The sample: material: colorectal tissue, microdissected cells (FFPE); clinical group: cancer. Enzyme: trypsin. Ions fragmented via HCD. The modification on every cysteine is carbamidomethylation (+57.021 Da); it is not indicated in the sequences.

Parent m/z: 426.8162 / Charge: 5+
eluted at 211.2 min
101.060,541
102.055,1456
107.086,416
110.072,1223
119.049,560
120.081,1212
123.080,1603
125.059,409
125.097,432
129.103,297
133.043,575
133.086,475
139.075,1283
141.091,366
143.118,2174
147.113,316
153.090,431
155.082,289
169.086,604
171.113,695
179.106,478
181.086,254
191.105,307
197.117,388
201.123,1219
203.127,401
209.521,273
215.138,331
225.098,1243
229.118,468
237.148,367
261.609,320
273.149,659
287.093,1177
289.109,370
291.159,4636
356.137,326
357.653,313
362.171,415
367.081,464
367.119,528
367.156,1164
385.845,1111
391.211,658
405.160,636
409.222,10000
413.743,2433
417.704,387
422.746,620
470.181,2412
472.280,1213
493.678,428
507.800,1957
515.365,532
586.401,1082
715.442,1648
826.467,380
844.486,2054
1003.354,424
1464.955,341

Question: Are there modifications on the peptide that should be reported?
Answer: Negative.

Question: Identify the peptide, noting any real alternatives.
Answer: HSMNPFCEIAVEEAVRLK
Conf.: 99%
Could also be: none in contention

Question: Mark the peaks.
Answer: 147.11 y1+ | 515.37 y4+ | 586.40 y5+ | 715.44 y6+ | 844.49 y7+ | 422.75 y7++ | 472.28 y8++ | 507.80 y9++ | 225.10 b2+ | 356.14 b3+ | 470.18 b4+ | 357.65 b6++ | 129.10 y1-H2O+ | 826.47 y7-H2O+ | 413.74 y7-H2O++ | 493.68 b8-NH3++ | 405.16 internal-PFC | 102.06 E immonium | 110.07 H immonium | 120.08 F immonium | 133.04 C(cam) immonium

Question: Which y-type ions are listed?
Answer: y1, y4, y5, y6, y7, y8 and y9.

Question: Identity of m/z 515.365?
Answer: m/z 515.365 corresponds to y4+, i.e. the last 4 residues (VRLK), charge 1+.